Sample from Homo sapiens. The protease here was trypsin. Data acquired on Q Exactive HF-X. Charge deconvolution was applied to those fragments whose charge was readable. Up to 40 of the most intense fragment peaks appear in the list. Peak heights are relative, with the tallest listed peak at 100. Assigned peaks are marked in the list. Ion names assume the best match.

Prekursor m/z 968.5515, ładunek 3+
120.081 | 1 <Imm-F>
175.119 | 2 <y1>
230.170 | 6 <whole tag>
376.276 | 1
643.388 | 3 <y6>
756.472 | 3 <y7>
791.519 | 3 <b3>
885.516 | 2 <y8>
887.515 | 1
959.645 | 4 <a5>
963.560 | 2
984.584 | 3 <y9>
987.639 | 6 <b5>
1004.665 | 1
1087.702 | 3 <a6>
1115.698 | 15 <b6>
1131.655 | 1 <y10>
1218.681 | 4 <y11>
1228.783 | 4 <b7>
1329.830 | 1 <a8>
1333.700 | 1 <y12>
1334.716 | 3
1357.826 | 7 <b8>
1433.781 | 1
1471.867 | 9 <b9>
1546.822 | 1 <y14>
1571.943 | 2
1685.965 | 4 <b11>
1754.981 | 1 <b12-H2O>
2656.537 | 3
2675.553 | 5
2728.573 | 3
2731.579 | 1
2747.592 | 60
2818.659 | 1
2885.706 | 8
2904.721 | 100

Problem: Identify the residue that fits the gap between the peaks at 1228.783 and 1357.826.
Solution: For a gap of 129.043, the match is glutamate (E), with residue mass 129.043.

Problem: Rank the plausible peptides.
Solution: [TMT6plex]-GK[TMT6plex]FPVQLENVDSFVELGQVALR
Match confidence: 99%

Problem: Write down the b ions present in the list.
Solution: b3, b5, b6, b7, b8, b9 and b11.

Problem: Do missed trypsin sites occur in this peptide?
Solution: 1; cleavage was missed after K2.

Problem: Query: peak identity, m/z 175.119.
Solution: m/z: 175.119 | Ion: y1 | Description: the last residue (R), charge 1+

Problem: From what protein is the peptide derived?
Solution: Nicastrin (NCSTN, Q92542), residues 350 to 371.